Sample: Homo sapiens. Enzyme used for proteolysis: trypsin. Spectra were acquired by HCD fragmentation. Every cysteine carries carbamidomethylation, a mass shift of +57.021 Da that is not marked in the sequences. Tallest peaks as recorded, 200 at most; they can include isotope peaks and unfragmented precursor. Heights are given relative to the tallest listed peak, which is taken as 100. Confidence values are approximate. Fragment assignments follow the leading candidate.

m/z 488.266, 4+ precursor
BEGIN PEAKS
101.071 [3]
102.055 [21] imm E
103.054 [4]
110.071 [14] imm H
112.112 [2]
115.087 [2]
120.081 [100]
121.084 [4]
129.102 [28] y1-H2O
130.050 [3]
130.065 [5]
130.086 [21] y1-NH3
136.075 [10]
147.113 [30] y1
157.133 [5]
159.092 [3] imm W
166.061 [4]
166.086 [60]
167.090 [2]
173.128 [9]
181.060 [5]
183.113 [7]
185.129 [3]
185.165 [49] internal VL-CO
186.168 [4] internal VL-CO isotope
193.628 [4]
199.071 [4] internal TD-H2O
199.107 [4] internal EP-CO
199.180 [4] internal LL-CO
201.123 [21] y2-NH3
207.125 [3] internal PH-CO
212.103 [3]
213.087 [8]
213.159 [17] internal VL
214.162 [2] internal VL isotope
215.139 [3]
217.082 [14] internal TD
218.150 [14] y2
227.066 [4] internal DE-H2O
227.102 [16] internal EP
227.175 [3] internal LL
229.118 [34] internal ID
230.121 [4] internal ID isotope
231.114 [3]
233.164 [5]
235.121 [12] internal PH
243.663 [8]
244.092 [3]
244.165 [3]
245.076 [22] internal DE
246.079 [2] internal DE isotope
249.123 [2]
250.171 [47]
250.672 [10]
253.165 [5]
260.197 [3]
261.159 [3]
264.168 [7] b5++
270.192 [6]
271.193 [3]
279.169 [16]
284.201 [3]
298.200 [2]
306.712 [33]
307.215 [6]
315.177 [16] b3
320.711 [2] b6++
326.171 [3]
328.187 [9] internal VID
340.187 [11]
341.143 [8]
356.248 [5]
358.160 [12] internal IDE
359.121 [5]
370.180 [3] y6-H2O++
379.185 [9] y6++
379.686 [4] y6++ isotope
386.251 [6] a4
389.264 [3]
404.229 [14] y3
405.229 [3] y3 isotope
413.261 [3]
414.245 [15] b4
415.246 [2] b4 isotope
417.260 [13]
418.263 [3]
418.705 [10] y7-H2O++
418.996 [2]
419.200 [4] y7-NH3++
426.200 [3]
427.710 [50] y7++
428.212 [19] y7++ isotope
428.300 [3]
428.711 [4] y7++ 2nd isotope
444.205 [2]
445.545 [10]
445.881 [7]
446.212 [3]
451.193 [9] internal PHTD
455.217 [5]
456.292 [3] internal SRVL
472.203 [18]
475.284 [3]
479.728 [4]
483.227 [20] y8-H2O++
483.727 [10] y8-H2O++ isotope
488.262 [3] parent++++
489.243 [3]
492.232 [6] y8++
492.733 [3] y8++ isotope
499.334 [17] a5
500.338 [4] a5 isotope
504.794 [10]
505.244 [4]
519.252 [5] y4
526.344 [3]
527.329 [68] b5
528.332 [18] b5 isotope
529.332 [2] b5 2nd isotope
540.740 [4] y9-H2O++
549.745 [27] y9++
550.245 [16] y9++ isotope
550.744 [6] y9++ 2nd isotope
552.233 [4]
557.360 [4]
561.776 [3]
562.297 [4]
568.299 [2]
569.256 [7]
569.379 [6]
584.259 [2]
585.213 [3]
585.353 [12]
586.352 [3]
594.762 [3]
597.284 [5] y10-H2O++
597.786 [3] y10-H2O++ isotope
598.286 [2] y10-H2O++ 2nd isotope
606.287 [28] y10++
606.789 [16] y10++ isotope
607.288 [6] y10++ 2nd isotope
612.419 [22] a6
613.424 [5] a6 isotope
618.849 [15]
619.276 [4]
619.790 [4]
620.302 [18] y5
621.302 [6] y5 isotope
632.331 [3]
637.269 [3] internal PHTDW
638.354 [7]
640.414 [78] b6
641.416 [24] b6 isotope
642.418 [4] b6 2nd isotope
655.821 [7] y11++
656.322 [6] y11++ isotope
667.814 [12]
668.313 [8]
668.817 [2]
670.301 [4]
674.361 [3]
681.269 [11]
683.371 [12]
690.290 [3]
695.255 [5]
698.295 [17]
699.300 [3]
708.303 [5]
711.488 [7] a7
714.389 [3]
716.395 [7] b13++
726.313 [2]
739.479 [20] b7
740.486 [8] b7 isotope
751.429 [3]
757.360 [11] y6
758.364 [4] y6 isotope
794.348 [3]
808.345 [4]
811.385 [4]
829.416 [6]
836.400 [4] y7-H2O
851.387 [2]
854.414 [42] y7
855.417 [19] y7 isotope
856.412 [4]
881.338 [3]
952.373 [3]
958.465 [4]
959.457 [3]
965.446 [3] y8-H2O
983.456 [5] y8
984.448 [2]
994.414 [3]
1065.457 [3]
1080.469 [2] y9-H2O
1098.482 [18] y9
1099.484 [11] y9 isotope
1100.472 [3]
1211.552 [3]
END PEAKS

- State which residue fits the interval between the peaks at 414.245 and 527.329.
  Gap of 113.084 observed, consistent with residue mass 113.084 for leucine or isoleucine (L/I).

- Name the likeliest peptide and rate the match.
  ASRVLLVIDEPHTDWAK
Confidence: near certain
Close rivals: none

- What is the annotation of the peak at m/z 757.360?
  m/z 757.360 is due to y6, that is, the last 6 residues (HTDWAK), charge 1+.

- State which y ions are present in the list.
  y1, y2, y3, y4, y5, y6, y7, y8, y9, y10 and y11.

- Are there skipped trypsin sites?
  1, C-terminal to R3.